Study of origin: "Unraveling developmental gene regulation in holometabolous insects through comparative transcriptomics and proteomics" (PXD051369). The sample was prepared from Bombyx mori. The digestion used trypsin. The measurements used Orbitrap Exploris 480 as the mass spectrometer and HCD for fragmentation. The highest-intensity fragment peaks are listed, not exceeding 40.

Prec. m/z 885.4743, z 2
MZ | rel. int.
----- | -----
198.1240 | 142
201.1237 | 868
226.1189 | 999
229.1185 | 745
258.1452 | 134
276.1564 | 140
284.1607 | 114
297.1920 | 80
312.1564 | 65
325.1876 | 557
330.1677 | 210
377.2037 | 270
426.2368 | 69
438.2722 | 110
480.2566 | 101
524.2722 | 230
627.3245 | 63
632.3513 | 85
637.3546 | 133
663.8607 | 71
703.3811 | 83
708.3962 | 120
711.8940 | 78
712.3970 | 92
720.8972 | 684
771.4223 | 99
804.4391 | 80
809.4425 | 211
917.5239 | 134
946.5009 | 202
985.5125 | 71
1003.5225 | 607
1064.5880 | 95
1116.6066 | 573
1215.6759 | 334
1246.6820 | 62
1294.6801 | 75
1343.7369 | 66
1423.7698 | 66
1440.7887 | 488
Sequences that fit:
1) DLTPQVLGHTALFTEK (confidence 99%)
PTMs: none | Elemental formula: C80H128N20O25 | Intensity explained: 91% | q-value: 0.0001 | Protein match: T-complex protein 1 subunit eta (A0A8R2APR7) | Protein positions: 336-351 | Neutral mass: 1768.934 Da
Marked peaks: 276.16: y2; 377.20: y3; 524.27: y4; 637.35: y5; 708.40: y6; 809.44: y7; 946.50: y8; 1003.52: y9; 1116.61: y10; 1215.68: y11; 1343.74: y12; 1440.79: y13; 720.90: y13^2; 771.42: y14^2; 229.12: b2; 330.17: b3; 1246.68: b12; 258.15: y2-H2O; 985.51: y9-H2O; 663.86: y12-NH3^2; 1423.77: y13-NH3; 711.89: y13-H2O^2; 312.16: b3-H2O; 201.12: a2; 198.12: PQ-CO internal; 226.12: PQ internal; 325.19: PQV internal; 426.24: TPQV internal; 438.27: PQVL internal; 632.35: PQVLGH internal; 712.40: y13-H2O^2 13C